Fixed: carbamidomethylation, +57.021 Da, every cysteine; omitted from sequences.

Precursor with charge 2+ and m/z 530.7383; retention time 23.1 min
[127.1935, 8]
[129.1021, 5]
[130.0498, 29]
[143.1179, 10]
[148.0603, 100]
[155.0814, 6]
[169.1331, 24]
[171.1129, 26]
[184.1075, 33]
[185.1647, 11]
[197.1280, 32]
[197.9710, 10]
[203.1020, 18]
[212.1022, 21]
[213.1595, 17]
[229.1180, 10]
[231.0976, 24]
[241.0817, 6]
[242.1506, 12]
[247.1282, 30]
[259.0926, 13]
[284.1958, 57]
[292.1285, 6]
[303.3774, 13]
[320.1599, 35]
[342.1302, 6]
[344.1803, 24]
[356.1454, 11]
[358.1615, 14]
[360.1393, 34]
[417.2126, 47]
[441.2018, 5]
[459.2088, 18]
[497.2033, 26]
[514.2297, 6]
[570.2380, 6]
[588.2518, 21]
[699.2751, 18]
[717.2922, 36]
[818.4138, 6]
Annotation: y1 148.0603, y2 247.1282, y3 344.1803, b2 231.0976, b3 360.1393, b4 459.2088, b5 588.2518, b6 717.2922, y1-18 130.0498, y2-18 229.1180, b3-18 342.1302, b4-18 441.2018, b5-18 570.2380, b6-18 699.2751, a2 203.1020, PV-28 internal 169.1331, PV internal 197.1280, EE-18 internal 241.0817, EE internal 259.0926, EEP internal 356.1454, EEV internal 358.1615
Sequences that fit:
#1 TEEVEEPVE, 99%
Chemical formula: C44H69N9O21; Mass error: +1.2 ppm; Bond coverage: 7 of 8; Protein match: Endoplasmin (Hsp90b1, A0A2B4RPD3); Species: Stylophora pistillata; Residues whose order the peaks leave open: T1-E2

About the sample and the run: The digest was prepared with trypsin. Fragmentation was carried out by HCD.